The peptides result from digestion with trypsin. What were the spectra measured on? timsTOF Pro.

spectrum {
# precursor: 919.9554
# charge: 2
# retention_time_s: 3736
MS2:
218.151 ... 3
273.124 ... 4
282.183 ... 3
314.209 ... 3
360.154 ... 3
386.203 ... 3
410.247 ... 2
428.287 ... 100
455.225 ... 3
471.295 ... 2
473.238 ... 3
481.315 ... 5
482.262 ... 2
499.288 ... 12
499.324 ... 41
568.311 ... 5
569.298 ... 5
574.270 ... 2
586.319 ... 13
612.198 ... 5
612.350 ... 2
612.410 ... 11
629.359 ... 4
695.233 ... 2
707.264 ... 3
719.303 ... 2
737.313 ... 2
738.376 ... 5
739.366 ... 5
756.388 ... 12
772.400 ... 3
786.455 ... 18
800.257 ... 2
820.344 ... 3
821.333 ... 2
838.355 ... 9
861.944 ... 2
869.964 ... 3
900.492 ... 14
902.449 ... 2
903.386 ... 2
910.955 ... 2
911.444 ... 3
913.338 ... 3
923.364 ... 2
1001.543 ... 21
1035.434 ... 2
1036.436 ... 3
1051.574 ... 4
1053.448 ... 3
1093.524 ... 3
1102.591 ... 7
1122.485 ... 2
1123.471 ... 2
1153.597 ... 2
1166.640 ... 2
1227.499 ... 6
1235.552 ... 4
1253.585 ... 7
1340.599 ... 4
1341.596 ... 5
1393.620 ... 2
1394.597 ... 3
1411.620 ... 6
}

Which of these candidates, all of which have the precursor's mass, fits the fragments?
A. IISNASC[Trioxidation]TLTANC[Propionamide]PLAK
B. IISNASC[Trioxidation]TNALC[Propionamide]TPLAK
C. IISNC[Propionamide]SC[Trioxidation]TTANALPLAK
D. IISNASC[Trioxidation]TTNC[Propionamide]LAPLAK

The answer is D.

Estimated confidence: 90%
Assignments: 218.151: y2 | 282.183: int(LAP) | 314.209: b3 | 360.154: int(SNAS) | 386.203: int(ISNA) | 428.287: y4 | 471.295: a5 | 482.262: b5-NH3 | 499.288: b5 | 499.324: y5 | 568.311: b6-H2O | 569.298: b6-NH3 | 586.319: b6 | 612.410: y6 | 719.303: b7-H2O | 737.313: b7 | 786.455: y7 | 820.344: b8-H2O | 821.333: b8-NH3 | 838.355: b8 | 900.492: y8 | 910.955: parent-H2O++ | 911.444: parent-NH3++ | 1001.543: y9 | 1035.434: b10-H2O | 1036.436: b10-NH3 | 1053.448: b10 | 1102.591: y10 | 1227.499: b11 | 1253.585: y11 | 1340.599: b12 | 1341.596: b12 13C | 1393.620: b13-H2O | 1394.597: b13-NH3 | 1411.620: b13